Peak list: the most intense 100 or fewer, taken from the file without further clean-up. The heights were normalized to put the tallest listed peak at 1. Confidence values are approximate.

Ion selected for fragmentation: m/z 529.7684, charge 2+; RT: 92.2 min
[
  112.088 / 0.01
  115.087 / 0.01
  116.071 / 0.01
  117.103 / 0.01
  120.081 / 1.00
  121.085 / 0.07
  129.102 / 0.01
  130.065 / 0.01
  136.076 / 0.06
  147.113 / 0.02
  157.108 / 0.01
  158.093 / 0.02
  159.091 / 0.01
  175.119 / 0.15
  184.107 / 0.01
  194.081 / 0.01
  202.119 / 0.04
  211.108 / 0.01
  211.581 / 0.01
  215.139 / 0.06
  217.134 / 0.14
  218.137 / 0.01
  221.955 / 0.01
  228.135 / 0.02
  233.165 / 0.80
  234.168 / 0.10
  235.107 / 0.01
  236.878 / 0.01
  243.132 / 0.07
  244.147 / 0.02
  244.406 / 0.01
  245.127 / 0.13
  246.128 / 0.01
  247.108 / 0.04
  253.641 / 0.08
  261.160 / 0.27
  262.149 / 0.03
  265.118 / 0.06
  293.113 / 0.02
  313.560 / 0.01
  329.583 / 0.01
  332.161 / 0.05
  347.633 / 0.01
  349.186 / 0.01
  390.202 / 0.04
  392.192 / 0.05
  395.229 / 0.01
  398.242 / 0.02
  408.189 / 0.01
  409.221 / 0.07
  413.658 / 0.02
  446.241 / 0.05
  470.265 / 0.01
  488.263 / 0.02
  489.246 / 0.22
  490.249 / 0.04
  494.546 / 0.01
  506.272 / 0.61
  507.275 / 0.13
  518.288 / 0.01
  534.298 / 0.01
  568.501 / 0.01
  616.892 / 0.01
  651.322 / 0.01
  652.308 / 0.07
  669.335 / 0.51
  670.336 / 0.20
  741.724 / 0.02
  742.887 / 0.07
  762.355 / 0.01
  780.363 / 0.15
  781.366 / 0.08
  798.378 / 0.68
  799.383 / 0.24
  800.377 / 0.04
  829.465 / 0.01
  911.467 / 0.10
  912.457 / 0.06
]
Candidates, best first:
1. FLEYPFSR, 0.99
PTMs: none
Error: -1.0 ppm
Intensity explained: 88%
From protein: Glucose-methanol-choline oxidoreductase N-terminal domain-containing protein (CKM354_001161900, A0A9P3CYR5)
Position in protein: 423-430
Neutral mass: 1057.522 Da
Assigned peaks:
112.088 → immonium R-NH3
120.081 → immonium F
121.085 → immonium F iso1
136.076 → immonium Y
157.108 → y1-H2O+
158.093 → y1-NH3+
175.119 → y1+
215.139 → int LE-CO
233.165 → a2+
234.168 → a2+ iso1
235.107 → int FS
243.132 → int LE
245.127 → y2-NH3+
253.641 → y4++
261.160 → b2+
262.149 → y2+
265.118 → int EY-CO
293.113 → int EY
332.161 → int PFS
390.202 → b3+
392.192 → y3-NH3+
408.189 → int YPF
409.221 → y3+
488.263 → y4-H2O+
489.246 → y4-NH3+
490.249 → y4-NH3+ iso1
506.272 → y4+
507.275 → y4+ iso1
651.322 → y5-H2O+
652.308 → y5-NH3+
669.335 → y5+
670.336 → y5+ iso1
780.363 → y6-H2O+
781.366 → y6-H2O+ iso1
798.378 → y6+
799.383 → y6+ iso1
911.467 → y7+

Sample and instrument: The biological source of the sample is Cercospora armoraciae. Conditions of this sample: material: hyphal exudate droplets; medium: potato dextrose agar; time: 20 days growth. Protein cleavage by trypsin. Recorded on Orbitrap Fusion Lumos.